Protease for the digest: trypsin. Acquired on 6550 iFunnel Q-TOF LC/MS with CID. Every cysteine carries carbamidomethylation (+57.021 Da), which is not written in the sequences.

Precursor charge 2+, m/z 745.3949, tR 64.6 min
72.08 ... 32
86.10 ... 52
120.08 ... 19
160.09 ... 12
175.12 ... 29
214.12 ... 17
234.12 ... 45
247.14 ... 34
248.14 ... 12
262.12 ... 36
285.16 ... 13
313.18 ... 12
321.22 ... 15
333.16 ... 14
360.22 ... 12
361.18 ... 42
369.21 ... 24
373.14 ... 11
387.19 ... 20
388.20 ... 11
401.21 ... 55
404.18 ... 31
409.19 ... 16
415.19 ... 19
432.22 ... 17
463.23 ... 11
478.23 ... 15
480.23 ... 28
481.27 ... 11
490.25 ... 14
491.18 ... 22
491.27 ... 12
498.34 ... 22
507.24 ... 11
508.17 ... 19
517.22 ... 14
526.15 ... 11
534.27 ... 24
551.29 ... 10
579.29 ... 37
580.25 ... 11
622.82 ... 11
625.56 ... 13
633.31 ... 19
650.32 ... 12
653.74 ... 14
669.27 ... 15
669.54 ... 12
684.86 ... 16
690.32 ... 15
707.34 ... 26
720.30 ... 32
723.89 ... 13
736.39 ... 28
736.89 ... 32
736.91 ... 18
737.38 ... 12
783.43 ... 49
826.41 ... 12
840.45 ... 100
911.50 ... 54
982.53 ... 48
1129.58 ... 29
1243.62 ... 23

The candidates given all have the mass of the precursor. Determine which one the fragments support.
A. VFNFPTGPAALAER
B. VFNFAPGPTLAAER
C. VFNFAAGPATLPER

C, that is, VFNFAAGPATLPER. b and y ions matched in the spectrum: 4 for A, 6 for B and 11 for C.

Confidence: 0.99
Annotation:
* 72.08 = Imm-V
* 86.10 = Imm-L/I
* 120.08 = Imm-F
* 175.12 = y1
* 247.14 = b2
* 262.12 = internal FN
* 361.18 = b3
* 401.21 = y3
* 409.19 = internal FNF
* 490.25 = b4-H2O
* 551.29 = a5
* 579.29 = b5
* 633.31 = b6-NH3
* 650.32 = b6
* 690.32 = b7-NH3
* 707.34 = b7
* 736.39 = p-H2O(2+)
* 736.89 = p-NH3(2+)
* 783.43 = y7
* 840.45 = y8
* 911.50 = y9
* 982.53 = y10
* 1129.58 = y11
* 1243.62 = y12